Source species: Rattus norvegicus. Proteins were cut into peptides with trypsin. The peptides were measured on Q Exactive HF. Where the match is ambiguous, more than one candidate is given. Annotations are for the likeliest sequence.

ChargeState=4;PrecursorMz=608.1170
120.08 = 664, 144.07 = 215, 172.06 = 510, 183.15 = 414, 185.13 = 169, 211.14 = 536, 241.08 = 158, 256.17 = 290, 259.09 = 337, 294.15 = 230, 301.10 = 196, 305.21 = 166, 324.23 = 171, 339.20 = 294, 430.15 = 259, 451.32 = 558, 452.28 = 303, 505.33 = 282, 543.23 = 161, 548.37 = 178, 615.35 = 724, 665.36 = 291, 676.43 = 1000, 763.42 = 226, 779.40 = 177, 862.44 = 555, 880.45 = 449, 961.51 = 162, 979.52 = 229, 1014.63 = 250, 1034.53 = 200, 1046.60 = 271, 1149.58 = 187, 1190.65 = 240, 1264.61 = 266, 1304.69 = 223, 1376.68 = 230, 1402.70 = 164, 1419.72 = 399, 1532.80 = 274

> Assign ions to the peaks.
  676.43 y(3)+
  451.32 y(1)+
  862.44 b(5)-H2O+
  880.45 b(5)+
  452.28 internal IPLQ
  339.20 internal PLQ
  665.36 b(3)+
  505.33 b(2)+
  1014.63 y(6)+
  979.52 b(6)+
  779.40 b(4)+
  324.23 internal IPI
  305.21 cleaved tag
  961.51 b(6)-H2O+

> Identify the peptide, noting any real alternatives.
{"[TMTpro]-SLC[Carbamidomethyl]NTVIPIIPLQPQK[TMTpro]": "very high, 99%"}

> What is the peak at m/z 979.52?
m/z 979.52 represents b(6)+, namely the first 6 residues (SLCNTV), charge 1+.

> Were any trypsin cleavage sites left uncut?
Count: 0.

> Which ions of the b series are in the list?
b2, b3, b4, b5 and b6.

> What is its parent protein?
E3 ubiquitin-protein ligase (Ubr1, D5MTG9), residues 1205 to 1220.